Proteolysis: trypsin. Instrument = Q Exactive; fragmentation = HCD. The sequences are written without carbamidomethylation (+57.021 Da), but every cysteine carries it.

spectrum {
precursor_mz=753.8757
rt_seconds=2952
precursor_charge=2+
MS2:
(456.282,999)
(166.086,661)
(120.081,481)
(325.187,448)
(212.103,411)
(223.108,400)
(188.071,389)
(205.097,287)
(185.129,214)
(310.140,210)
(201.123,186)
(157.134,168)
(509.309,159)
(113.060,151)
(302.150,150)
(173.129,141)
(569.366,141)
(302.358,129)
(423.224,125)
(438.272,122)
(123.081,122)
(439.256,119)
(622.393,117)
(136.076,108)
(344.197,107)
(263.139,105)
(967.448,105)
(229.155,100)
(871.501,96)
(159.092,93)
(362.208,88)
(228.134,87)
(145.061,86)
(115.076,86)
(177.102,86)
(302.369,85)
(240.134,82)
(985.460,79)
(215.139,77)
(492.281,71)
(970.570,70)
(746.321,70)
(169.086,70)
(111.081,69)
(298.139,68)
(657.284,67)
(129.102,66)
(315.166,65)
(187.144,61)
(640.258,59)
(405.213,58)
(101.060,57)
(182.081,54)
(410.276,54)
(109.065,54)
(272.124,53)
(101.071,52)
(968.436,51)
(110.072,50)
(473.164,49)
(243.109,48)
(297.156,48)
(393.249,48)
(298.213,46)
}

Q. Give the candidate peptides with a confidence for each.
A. AINNDEINTVLSGF (very high, 99%)

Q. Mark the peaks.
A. 120.081: imm. F; 157.134: a2; 166.086: y1; 185.129: b2; 205.097: y2-H2O; 223.108: y2; 297.156: internal-NTV-H2O; 310.140: y3; 315.166: internal-NTV; 405.213: y4-H2O; 423.224: y4; 473.164: internal-NNDE; 640.258: b6-NH3; 657.284: b6; 967.448: b9-H2O; 968.436: b9-NH3; 985.460: b9

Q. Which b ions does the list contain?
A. b2, b6 and b9.

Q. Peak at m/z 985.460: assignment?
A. m/z 985.460 is due to b9, that is, the first 9 residues (AINNDEINT), charge 1+.